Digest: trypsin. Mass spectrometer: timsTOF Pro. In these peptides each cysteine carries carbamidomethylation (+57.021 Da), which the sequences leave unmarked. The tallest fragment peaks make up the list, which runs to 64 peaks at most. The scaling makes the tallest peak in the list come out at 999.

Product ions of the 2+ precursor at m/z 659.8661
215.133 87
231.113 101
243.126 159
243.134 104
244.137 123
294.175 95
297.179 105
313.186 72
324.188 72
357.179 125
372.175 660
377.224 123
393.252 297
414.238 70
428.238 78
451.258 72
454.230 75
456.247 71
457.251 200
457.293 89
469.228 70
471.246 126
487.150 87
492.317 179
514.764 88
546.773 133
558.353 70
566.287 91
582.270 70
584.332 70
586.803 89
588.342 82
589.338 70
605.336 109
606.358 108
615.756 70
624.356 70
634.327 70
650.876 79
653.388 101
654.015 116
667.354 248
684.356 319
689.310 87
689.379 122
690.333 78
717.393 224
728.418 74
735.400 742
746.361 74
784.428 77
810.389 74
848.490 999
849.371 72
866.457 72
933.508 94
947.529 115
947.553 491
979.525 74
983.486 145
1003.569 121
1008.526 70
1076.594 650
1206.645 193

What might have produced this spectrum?
IEEVIENVVFK
Posterior probability: 0.99
Other contenders: none close

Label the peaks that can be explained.
393.25	y_3
492.32	y_4
606.36	y_5
735.40	y_6
848.49	y_7
947.55	y_8
1076.59	y_9
243.13	b_2
372.18	b_3
471.25	b_4
584.33	b_5
589.34	y_5-NH3
717.39	y_6-H2O
810.39	b_7-NH3
1008.53	b_9-NH3
313.19	internal NVV
357.18	internal IEN
456.25	internal VIEN